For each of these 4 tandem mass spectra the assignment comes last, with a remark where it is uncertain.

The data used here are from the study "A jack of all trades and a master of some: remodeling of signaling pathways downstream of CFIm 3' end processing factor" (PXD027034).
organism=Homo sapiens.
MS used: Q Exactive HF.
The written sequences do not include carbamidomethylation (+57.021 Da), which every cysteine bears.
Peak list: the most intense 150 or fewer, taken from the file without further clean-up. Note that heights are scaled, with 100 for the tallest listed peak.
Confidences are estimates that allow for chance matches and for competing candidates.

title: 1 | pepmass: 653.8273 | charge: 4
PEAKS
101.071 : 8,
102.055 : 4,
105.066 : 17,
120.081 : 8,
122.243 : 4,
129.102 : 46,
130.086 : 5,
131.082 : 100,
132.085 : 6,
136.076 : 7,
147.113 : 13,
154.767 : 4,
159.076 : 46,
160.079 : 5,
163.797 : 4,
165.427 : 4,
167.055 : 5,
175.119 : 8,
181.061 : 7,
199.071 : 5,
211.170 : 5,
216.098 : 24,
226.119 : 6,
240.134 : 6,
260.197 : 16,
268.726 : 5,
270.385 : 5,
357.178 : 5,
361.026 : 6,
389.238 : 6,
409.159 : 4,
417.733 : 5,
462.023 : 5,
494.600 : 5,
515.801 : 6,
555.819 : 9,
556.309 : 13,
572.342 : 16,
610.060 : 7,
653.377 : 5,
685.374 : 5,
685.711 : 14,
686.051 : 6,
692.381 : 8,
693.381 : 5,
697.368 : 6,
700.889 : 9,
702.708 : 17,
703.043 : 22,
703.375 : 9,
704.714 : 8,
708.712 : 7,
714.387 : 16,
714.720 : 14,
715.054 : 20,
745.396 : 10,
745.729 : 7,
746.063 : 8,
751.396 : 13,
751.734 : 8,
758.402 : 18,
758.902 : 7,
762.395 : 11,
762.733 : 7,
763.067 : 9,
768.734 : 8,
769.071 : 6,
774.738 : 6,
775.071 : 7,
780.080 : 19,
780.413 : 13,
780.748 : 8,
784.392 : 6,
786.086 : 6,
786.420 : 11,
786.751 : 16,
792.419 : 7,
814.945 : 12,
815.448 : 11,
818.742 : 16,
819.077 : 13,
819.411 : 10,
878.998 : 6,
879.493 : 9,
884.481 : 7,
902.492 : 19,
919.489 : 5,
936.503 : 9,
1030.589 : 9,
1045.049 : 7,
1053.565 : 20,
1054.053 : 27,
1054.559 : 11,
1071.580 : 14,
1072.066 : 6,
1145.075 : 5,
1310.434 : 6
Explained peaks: a2 (131.082), b2 (159.076), y1-H2O (129.102), y7 (902.492), y12++ (758.402), y20+++ (818.742), y9++ (572.342), y2 (260.197), y1 (147.113), y20+++ 13C (819.077), y13++ (814.945), y13++ 13C (815.448), y20+++ 13C2 (819.411), y11++ (700.889), y14++ 13C (879.493), y15++ (936.503), y8 (1030.589), immonium Q (101.071), y11-NH3++ (692.381), y7-H2O (884.481), y12++ 13C (758.902), y3 (389.238), a2 13C (132.085), y8++ (515.801), y14++ (878.998), int. LDQ (357.178), y1-NH3 (130.086), b2 13C (160.079), immonium E (102.055)
Putative IDs: {"SASQS(+79.97)SLDKLDQELKEQQKELK": 0.45, "SASQSS(+79.97)LDKLDQELKEQQKELK": 0.25, "SAS(+79.97)QSSLDKLDQELKEQQKELK": 0.25}
The peaks do not settle the modification site.
From protein: C-Jun-amino-terminal kinase-interacting protein 4 (SPAG9, O60271) | Species: Homo sapiens

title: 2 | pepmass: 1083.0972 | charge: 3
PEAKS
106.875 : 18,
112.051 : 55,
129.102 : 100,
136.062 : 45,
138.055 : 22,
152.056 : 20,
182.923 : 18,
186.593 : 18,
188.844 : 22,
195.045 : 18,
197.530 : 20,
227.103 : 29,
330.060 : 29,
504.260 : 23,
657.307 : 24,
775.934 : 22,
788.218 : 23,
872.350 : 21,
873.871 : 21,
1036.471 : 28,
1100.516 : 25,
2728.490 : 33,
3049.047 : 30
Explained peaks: -
Putative IDs: not identified

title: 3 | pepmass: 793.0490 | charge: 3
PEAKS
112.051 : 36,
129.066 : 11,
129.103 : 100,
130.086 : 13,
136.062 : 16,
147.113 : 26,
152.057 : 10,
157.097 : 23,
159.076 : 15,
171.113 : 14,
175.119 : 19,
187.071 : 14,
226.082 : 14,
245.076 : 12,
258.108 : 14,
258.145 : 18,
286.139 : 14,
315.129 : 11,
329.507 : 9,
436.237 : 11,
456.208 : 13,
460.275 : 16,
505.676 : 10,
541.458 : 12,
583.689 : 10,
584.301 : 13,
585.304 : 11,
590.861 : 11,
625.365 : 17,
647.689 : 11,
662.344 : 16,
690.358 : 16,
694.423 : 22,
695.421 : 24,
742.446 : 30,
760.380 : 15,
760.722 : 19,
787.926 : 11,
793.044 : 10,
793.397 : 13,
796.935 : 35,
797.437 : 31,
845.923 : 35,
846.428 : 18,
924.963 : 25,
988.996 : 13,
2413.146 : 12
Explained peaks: -
Putative IDs: none found

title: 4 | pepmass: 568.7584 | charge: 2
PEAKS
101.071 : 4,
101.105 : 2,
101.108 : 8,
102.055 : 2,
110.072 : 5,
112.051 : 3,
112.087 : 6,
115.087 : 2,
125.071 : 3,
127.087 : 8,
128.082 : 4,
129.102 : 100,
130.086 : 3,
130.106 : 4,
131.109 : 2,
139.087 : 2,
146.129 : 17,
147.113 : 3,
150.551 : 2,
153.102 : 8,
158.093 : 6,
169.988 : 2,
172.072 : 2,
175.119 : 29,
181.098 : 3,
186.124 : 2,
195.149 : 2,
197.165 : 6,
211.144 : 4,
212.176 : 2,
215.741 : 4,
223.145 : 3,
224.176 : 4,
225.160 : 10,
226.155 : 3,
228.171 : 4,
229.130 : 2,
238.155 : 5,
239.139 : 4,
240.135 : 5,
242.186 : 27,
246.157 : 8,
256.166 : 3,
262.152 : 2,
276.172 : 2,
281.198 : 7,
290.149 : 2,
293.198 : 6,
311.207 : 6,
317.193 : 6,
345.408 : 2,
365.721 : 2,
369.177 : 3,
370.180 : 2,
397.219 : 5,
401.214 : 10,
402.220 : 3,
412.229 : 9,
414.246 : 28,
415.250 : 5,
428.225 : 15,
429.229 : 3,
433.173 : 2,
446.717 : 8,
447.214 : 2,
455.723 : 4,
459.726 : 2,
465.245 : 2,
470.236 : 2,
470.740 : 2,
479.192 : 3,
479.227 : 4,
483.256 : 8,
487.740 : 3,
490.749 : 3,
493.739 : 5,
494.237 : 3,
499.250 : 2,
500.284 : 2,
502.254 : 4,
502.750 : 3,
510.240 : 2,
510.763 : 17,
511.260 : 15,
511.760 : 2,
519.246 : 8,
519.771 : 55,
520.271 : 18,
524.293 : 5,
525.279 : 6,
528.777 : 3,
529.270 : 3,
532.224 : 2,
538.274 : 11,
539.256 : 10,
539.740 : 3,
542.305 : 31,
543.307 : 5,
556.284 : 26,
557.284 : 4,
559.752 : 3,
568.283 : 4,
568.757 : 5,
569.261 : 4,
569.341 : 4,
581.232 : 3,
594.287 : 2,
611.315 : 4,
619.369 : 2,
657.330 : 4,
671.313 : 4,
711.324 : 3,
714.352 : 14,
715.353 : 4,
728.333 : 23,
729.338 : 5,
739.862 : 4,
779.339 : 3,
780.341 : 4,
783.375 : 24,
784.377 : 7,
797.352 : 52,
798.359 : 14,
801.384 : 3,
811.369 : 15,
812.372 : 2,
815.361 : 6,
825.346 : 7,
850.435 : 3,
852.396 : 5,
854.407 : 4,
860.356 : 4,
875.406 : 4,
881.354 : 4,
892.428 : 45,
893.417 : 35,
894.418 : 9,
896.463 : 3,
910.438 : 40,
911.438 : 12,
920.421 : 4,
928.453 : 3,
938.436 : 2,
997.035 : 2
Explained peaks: -
Putative IDs: none found